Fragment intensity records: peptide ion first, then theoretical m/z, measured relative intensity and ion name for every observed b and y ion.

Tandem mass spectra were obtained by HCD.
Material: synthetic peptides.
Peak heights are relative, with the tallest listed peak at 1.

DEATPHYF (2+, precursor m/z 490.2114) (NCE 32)
166.086 <0.15> <y1>; 245.077 <1.00> <b2>; 282.134 <0.01> <y4^2+>;
316.114 <0.15> <b3>; 329.150 <0.13> <y2>; 417.162 <0.02> <b4>;
466.208 <0.49> <y3>; 563.261 <0.77> <y4>; 664.309 <0.11> <y5>;
735.346 <0.24> <y6>

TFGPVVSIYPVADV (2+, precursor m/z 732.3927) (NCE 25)
118.086 <0.18> <y1>; 233.113 <0.57> <y2>; 304.150 <0.29> <y3>;
500.271 <1.00> <y5>; 601.334 <0.34> <b6>; 663.335 <0.51> <y6>;
801.451 <0.24> <b8>; 863.451 <0.14> <y8>; 964.514 <0.43> <b9>;
1160.635 <0.25> <b11>; 1231.672 <0.12> <b12>

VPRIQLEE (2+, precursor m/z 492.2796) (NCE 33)
148.060 <0.69> <y1>; 197.128 <0.06> <b2>; 277.103 <0.07> <y2>;
297.690 <0.34> <b5^2+>; 353.230 <0.12> <b3>; 354.232 <0.07> <b6^2+>;
390.187 <0.02> <y3>; 418.753 <0.05> <b7^2+>; 442.745 <0.04> <y7^2+>;
466.314 <0.10> <b4>; 594.372 <1.00> <b5>; 707.456 <0.76> <b6>;
787.431 <0.11> <y6>; 836.499 <0.62> <b7>; 884.484 <0.69> <y7>

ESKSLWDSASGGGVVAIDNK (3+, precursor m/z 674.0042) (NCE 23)
147.113 <0.02> <y1>; 217.082 <0.01> <b2>; 261.156 <0.23> <y2>;
330.190 <0.08> <y6^2+>; 345.177 <0.01> <b3>; 376.183 <0.26> <y3>;
379.724 <0.02> <y7^2+>; 436.745 <0.02> <y9^2+>; 465.256 <0.04> <y10^2+>;
467.219 <0.09> <b8^2+>; 489.267 <0.23> <y4>; 502.738 <0.09> <b9^2+>;
508.772 <0.20> <y11^2+>; 544.291 <0.06> <y12^2+>; 545.293 <0.06> <b5>;
546.254 <0.13> <b10^2+>; 560.304 <0.62> <y5>; 574.765 <0.02> <b11^2+>;
587.807 <0.02> <y13^2+>; 603.275 <0.06> <b12^2+>; 631.786 <0.12> <b13^2+>;
645.320 <0.02> <y14^2+>; 659.372 <1.00> <y6>; 681.320 <0.23> <b14^2+>;
730.854 <0.11> <b15^2+>; 731.372 <0.16> <b6>; 758.441 <0.12> <y7>;
766.373 <0.09> <b16^2+>; 815.462 <0.20> <y8>; 822.915 <0.06> <b17^2+>;
846.399 <0.09> <b7>; 872.484 <0.39> <y9>; 929.505 <0.52> <y10>;
933.431 <0.08> <b8>; 1004.468 <0.16> <b9>; 1016.537 <0.41> <y11>;
1087.574 <0.05> <y12>; 1091.500 <0.06> <b10>; 1262.565 <0.07> <b13>;
1361.633 <0.02> <b14>

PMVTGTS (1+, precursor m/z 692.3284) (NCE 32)
207.098 <0.03> <y2>; 229.101 <1.00> <b2>; 264.119 <0.02> <y3>;
328.169 <0.45> <b3>; 365.167 <0.07> <y4>; 429.217 <0.16> <b4>;
464.235 <0.06> <y5>; 486.238 <0.10> <b5>; 587.286 <0.05> <b6>;
595.276 <0.01> <y6>